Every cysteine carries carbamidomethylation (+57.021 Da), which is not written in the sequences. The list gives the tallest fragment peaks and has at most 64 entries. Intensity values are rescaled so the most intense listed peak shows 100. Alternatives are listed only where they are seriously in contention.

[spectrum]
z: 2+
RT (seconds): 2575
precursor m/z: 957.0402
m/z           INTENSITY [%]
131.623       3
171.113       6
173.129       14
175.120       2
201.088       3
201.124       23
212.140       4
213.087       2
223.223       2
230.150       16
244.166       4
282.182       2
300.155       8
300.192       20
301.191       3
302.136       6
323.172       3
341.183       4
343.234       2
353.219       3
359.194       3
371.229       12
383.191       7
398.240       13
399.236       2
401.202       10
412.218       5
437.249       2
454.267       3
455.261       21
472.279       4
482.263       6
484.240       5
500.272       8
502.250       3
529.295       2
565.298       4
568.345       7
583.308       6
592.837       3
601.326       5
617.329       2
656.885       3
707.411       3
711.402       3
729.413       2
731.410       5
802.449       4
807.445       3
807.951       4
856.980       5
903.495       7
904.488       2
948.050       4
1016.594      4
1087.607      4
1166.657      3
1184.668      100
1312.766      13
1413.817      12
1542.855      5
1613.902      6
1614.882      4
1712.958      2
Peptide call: TVVAETKPALTAYLGPGPK (0.99)
PTMs: none; Molecular formula: C88H145N21O26; Theoretical neutral mass: 1912.0670 Da; Cleavages seen: 15 of 18; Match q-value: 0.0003; Protein match: Phosphatidylethanolamine-binding protein (BJF96_g6221, A0A2J8FCZ7); Position in protein: 115-133; Order not fixed by the main ion series: T1-V2, A9-L10, P18-K19
Assignments:
ion	m/z
y2	244.166
y3	301.191
y4	398.240
y5	455.261
y6	568.345
y7	731.410
y8	802.449
y9	903.495
y11	1087.607
y12	1184.668
y12++	592.837
y13	1312.766
y13++	656.885
y14	1413.817
y14++	707.411
y15	1542.855
y16	1613.902
y16++	807.445
y17	1712.958
y17++	856.980
b2	201.124
b3	300.192
b4	371.229
b5	500.272
b6	601.326
b7	729.413
y12-H2O	1166.657
b3-H2O	282.182
b4-H2O	353.219
b5-H2O	482.263
b6-H2O	583.308
b7-H2O	711.402
a2	173.129
a4	343.234
a5	472.279
internal-VA	171.113
internal-AE	201.088
internal-TK-H2O	212.140
internal-TK	230.150
internal-VAE	300.155
internal-AET	302.136
internal-ETK-H2O	341.183
internal-ETK	359.194
internal-VAET	401.202
internal-PALTA	454.267
internal-PALTAY	617.329
y16++ isotope	807.951

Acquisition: Material from Verticillium dahliae JR2 was analysed. Conditions of this sample: strain: JR2; material: mycelium; medium: simulated xylem medium (liquid); time: 2 days. The protein sample was treated with trypsin for digestion. Instrument: Q Exactive HF; fragmentation: HCD.